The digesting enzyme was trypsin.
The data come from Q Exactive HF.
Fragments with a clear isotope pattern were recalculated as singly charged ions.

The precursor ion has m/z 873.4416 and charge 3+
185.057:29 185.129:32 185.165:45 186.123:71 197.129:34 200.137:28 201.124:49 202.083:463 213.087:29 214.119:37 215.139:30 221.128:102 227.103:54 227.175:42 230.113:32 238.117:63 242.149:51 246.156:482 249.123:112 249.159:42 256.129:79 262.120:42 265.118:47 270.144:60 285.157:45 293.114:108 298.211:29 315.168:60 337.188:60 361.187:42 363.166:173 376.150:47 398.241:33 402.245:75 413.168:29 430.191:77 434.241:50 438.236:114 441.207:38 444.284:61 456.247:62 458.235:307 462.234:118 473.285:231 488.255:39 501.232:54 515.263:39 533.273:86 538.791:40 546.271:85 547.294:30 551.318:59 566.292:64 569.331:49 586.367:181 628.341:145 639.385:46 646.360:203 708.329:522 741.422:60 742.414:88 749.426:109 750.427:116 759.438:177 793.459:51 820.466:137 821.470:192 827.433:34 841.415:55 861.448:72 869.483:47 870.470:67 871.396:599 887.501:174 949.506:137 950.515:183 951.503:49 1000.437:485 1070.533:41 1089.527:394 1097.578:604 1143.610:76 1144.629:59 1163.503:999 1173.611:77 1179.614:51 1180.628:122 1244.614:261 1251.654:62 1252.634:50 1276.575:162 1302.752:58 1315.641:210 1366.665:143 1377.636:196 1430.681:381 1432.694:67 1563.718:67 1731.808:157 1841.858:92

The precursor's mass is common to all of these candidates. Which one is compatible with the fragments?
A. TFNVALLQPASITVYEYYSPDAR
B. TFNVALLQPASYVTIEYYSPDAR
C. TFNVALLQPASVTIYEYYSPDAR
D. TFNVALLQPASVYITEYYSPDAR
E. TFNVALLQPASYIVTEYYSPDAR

Candidate C.

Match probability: 99%
Assigned peaks: y_2 at 246.156 | y_3 at 361.187 | y_4 at 458.235 | y_6 at 708.329 | y_7 at 871.396 | y_8 at 1000.437 | y_9 at 1163.503 | y_10 at 1276.575 | y_11 at 1377.636 | y_13 at 1563.718 | y_15 at 1731.808 | b_2 at 249.123 | b_3 at 363.166 | b_4 at 462.234 | b_5 at 533.273 | b_6 at 646.360 | b_7 at 759.438 | b_8 at 887.501 | y_4-17 at 441.207 | y_16-18 at 1841.858 | y_19-17^2+ at 1070.533 | b_5-18 at 515.263 | b_6-18 at 628.341 | b_7-18 at 741.422 | b_7-17 at 742.414 | b_8-18 at 869.483 | b_8-17 at 870.470 | a_2 at 221.128 | a_4 at 434.241 | internal-AL at 185.129 | internal-NV-28 at 186.123 | internal-TI-18 at 197.129 | internal-VT at 201.124 | internal-PD at 213.087 | internal-NV at 214.119 | internal-TI at 215.139 | internal-LL at 227.175 | internal-PAS-18 at 238.117 | internal-LQ at 242.149 | internal-PAS at 256.129 | internal-FN at 262.120 | internal-YE-28 at 265.118 | internal-NVA at 285.157 | internal-YE at 293.114 | internal-ALL at 298.211 | internal-NVAL at 398.241 | internal-PASVT at 456.247 | internal-PASVTI at 569.331